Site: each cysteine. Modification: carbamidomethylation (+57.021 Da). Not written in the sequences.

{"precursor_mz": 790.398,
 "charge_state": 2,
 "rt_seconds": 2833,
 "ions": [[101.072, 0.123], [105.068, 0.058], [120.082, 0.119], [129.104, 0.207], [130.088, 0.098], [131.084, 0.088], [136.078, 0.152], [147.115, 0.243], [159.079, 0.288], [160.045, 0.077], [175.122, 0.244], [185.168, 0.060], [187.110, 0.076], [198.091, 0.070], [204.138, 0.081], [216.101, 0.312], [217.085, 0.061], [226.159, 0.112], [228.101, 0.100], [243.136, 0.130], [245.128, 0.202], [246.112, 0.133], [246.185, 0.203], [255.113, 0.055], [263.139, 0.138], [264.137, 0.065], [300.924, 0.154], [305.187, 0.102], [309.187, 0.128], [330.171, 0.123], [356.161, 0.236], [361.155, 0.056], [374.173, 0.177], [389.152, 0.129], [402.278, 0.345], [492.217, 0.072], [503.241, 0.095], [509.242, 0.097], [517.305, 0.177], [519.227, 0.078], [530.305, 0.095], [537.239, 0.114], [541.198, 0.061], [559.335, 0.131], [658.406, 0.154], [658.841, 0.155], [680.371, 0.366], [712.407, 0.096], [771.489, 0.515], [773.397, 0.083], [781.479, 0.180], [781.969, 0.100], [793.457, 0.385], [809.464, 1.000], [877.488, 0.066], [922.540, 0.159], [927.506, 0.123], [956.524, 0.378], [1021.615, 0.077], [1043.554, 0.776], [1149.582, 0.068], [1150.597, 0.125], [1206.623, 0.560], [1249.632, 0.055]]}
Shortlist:
- TGSQYSYLYDGVVK - almost certain
Elemental formula: C72H106N16O24
Monoisotopic mass: 1578.7566 Da
Cleavages seen: 11 of 13
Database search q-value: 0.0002
Protein: Peptide ABC transporter substrate-binding protein (BTBSAS_40076, A0A1D2L3X5)
Location: 135-148
Neutral mass: 1578.781 Da
Annotation: 101.072: imm(Q); 129.104: y1-H2O; 130.088: y1-NH3; 131.084: a2; 136.078: imm(Y); 147.115: y1; 159.079: b2; 198.091: internal-SQ-H2O; 216.101: internal-SQ; 228.101: b3-H2O; 246.112: b3; 246.185: y2; 356.161: b4-H2O; 374.173: b4; 402.278: y4; 509.242: a5; 517.305: y5; 519.227: b5-H2O; 537.239: b5; 658.841: y11-H2O^2; 680.371: y6; 793.457: y7; 956.524: y8; 1043.554: y9; 1206.623: y10
Looks chimeric with: KPFSVVIPPPNVTGK, charge 2, m/z 790.48; its peaks: 204.138: y2; 226.159: b2; 305.187: y3; 559.335: b5; 658.406: b6; 712.407: y7; 771.489: b7; 809.464: y8; 1021.615: y10

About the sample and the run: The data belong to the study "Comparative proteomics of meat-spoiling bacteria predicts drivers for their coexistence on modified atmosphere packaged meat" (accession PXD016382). Sample conditions: material: bacterial cells; medium: meat simulation medium; time: exponential growth phase. Protein cleavage by trypsin. Fragment spectra were generated by HCD and measured on Q Exactive HF-X.